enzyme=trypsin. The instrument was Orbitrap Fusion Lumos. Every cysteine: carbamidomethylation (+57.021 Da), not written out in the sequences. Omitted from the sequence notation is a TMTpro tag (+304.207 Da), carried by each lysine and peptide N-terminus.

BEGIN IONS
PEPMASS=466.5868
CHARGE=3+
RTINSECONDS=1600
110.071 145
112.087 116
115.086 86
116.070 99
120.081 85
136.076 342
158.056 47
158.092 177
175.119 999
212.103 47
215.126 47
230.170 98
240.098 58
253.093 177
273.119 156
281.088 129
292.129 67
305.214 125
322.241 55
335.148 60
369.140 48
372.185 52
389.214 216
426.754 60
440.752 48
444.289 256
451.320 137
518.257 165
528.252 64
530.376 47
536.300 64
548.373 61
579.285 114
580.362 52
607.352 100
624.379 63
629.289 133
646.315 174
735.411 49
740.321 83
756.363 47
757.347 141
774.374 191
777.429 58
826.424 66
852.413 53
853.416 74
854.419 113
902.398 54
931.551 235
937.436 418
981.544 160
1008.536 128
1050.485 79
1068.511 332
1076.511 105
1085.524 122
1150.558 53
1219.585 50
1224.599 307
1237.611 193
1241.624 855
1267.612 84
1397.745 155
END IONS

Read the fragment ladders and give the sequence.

The precursor at m/z 466.5868, charge 3+, has a neutral mass of 1396.739 Da.

y series, C-terminal end first, starting from the mass of water plus a proton (19.018):
y1 175.119: +156.101 = R
y3 389.214: +214.095 = a gap (could be D + V, in either order)
y4 518.257: +129.043 = E
y5 646.315: +128.058 = Q
y6 774.374: +128.059 = Q
y7 937.436: +163.062 = Y
Last y ion to whole peptide (MH+): 460.31 = R with the terminal +304.21

Sequence with mass gaps: RYQQE<214.095>R.

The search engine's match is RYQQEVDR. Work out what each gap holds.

214.095: VD, 214.095 by calculation
Whole peptide: calculated 1396.738 Da, measured 1396.739.

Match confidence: 0.99
Peaks accounted for: 112.087 -> immonium R-NH3 | 136.076 -> immonium Y | 158.092 -> y1-NH3 | 175.119 -> y1 | 273.119 -> y2-NH3 | 305.214 -> whole tag | 372.185 -> y3-NH3 | 389.214 -> y3 | 440.752 -> b4²⁺ | 518.257 -> y4 | 607.352 -> b2-NH3 | 624.379 -> b2 | 629.289 -> y5-NH3 | 646.315 -> y5 | 735.411 -> b3-NH3 | 756.363 -> y6-H2O | 757.347 -> y6-NH3 | 774.374 -> y6 | 937.436 -> y7 | 1397.745 -> p